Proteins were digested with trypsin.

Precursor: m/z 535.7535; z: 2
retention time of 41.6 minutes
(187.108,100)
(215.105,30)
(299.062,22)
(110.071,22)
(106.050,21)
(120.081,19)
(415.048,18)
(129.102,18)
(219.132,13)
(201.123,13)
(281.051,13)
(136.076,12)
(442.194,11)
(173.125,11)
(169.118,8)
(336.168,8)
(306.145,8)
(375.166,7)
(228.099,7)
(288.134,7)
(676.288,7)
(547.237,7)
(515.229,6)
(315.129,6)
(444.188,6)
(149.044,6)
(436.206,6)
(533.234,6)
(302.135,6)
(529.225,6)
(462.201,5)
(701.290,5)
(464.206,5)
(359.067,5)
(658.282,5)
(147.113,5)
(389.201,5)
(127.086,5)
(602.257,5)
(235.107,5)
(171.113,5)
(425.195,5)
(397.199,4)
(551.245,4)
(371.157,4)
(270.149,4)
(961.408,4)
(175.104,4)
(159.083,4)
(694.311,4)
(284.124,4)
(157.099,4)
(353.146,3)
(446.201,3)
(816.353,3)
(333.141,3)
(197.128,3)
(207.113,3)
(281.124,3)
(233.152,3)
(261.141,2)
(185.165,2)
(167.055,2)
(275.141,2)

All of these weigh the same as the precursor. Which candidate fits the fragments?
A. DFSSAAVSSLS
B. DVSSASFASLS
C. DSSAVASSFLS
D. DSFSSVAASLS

Option: B; peptide: DVSSASFASLS. b and y ions with a match: 2 for A, 6 for B, 2 for C and 3 for D.

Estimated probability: 0.99
Peak annotations:
m/z 106.050: y1
m/z 219.132: y2
m/z 215.105: b2
m/z 302.135: b3
m/z 547.237: b6
m/z 694.311: b7
m/z 201.123: y2-18
m/z 284.124: b3-18
m/z 371.157: b4-18
m/z 442.194: b5-18
m/z 529.225: b6-18
m/z 676.288: b7-18
m/z 187.108: a2
m/z 207.113: int SF-28
m/z 235.107: int SF
m/z 288.134: int ASF-18
m/z 306.145: int ASF
m/z 333.141: int SSAS
m/z 120.081: F immonium